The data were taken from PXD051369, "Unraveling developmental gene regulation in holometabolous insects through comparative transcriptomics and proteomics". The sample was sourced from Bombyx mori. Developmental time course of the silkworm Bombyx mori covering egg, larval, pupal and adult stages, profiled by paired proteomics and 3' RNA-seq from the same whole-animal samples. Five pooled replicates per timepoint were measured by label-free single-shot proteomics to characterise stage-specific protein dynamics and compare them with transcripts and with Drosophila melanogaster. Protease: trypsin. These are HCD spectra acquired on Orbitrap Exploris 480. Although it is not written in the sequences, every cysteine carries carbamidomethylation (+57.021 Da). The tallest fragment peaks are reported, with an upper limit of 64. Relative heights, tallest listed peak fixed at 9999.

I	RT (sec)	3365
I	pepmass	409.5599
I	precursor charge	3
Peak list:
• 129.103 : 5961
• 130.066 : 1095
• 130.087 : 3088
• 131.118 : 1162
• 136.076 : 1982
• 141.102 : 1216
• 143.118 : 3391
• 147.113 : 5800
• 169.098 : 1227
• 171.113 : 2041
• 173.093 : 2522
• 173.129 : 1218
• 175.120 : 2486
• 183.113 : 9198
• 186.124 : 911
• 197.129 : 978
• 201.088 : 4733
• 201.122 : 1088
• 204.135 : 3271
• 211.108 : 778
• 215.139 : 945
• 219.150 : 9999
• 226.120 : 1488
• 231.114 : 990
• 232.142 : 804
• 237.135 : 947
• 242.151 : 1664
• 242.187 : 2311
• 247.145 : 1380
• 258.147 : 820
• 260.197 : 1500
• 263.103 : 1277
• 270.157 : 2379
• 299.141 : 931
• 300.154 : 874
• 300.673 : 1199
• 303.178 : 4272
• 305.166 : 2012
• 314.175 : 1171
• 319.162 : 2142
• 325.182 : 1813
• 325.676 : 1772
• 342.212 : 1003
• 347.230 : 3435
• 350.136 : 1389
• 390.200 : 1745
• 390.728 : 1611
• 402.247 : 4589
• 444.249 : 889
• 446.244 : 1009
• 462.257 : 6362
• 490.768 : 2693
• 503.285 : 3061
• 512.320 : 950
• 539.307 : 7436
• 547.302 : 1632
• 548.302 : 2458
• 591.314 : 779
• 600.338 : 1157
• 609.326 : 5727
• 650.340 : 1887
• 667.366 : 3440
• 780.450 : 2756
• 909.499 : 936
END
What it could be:
#1 FVAELQHVAGR (99%)
Mods: none
Molecular formula: C55H87N17O15
Calculated monoisotopic mass: 1225.6568 Da
Bonds covered: 9 of 10
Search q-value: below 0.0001
Precursor neutral mass: 1225.658 Da
Peak identities: 219.150 -> a2, 539.307 -> y5, 402.247 -> y4, 303.178 -> y3, 667.366 -> y6, 780.450 -> y7, 490.768 -> y9++, 175.120 -> y1, 270.157 -> y5++, 650.340 -> y6-NH3, 325.676 -> y6-NH3++, 390.728 -> y7++, 247.145 -> b2, 314.175 -> internal AEL, 446.244 -> y8-H2O++, 909.499 -> y8, 300.154 -> internal VAE, 232.142 -> y2